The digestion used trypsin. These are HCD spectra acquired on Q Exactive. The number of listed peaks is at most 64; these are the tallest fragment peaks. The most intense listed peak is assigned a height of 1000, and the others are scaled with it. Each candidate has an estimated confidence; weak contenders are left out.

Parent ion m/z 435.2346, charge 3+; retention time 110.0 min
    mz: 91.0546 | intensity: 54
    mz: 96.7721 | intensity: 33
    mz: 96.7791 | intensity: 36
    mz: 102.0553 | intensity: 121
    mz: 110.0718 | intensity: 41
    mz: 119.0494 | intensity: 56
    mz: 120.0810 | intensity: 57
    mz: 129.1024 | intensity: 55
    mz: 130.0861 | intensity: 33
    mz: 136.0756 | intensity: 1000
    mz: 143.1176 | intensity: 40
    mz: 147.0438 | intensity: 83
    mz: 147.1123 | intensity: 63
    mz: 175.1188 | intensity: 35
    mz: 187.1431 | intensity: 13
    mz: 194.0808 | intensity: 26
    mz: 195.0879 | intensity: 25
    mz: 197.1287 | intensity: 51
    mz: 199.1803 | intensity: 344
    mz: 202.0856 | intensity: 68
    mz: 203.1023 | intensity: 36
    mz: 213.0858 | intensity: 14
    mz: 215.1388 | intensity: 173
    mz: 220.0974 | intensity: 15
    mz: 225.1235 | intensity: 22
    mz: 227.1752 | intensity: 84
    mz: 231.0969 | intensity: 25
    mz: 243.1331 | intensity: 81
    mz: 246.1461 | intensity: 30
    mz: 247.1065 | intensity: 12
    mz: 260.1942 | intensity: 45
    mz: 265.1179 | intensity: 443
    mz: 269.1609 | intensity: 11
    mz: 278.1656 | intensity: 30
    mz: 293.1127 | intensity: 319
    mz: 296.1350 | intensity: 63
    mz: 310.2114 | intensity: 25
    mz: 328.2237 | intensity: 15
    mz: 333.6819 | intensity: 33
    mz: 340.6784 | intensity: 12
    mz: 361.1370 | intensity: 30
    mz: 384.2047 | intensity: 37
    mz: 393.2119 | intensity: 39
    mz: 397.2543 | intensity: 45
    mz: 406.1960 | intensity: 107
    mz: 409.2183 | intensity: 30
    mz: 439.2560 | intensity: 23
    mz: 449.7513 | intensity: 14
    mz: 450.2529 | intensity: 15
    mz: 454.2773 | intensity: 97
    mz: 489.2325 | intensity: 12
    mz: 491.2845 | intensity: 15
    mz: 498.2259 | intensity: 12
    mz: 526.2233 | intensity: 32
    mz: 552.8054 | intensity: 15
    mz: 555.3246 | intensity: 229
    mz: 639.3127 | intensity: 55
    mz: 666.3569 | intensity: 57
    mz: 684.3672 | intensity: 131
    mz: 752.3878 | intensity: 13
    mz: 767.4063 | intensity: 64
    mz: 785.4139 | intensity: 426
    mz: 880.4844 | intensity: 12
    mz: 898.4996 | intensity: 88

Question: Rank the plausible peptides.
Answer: YELITETGHLK, probability 99%

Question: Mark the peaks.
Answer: 147.1123: y1, 260.1942: y2, 397.2543: y3, 454.2773: y4, 555.3246: y5, 278.1656: y5^2, 684.3672: y6, 785.4139: y7, 393.2119: y7^2, 898.4996: y8, 449.7513: y8^2, 293.1127: b2, 406.1960: b3, 129.1024: y1-18, 130.0861: y1-17, 269.1609: y5-18^2, 666.3569: y6-18, 333.6819: y6-18^2, 767.4063: y7-18, 384.2047: y7-18^2, 880.4844: y8-18, 265.1179: a2, 187.1431: int. IT-28, 195.0879: int. GH, 197.1287: int. IT-18, 199.1803: int. LI-28, 203.1023: int. TE-28, 213.0858: int. TE-18, 215.1388: int. IT, 225.1235: int. EL-18, 227.1752: int. LI, 231.0969: int. TE, 243.1331: int. EL, 296.1350: int. TGH, 310.2114: int. LIT-18, 328.2237: int. LIT, 409.2183: int. TGHL, 102.0553: immonium E, 110.0718: immonium H, 136.0756: immonium Y, 450.2529: y8^2 iso1

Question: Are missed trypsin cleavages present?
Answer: It has none.

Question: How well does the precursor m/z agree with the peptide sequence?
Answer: Since the calculated m/z is 435.2346, the error works out to 0.0 ppm.

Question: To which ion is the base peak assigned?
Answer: At m/z 136.0756: immonium Y, corresponding to the immonium ion of tyrosine.

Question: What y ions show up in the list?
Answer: y1, y2, y3, y4, y5, y6, y7 and y8.